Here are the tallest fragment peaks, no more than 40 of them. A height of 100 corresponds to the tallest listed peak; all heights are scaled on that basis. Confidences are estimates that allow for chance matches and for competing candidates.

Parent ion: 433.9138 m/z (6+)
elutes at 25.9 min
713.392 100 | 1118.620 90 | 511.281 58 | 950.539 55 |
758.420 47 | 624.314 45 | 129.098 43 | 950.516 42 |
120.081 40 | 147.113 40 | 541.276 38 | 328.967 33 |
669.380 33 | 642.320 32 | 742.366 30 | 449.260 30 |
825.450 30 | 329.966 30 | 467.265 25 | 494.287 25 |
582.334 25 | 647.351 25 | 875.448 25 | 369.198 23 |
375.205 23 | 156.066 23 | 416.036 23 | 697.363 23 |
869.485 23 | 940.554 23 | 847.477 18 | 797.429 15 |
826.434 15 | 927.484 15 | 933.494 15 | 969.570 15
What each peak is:
m/z 1118.62: y10+
m/z 511.28: y9++
m/z 950.54: b9-H2O+
m/z 624.31: b6-H2O+
m/z 950.52: y8+
m/z 120.08: F immonium
m/z 147.11: y1+
m/z 541.28: b5+
m/z 642.32: b6+
m/z 494.29: b14+++
m/z 647.35: y6+
m/z 869.49: b8+
m/z 933.49: y8-NH3+
ID: PRTGETVKVKPTSVPAFRPGAQFK (prob. 90%)
Modifications: none; Molecular formula: C118H192N34O32; Calculated mass: 2597.4442 Da; Share of listed intensity explained: 44%; Bonds covered: 8 of 23; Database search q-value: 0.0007; Precursor neutral mass: 2597.439 Da; Residues the ladder does not order: P1-E5, V7-K8, V9-V14, F17-R18, P19-F23

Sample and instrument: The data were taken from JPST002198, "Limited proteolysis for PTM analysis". The digesting enzyme was trypsin. Instrument of acquisition: TripleTOF 5600.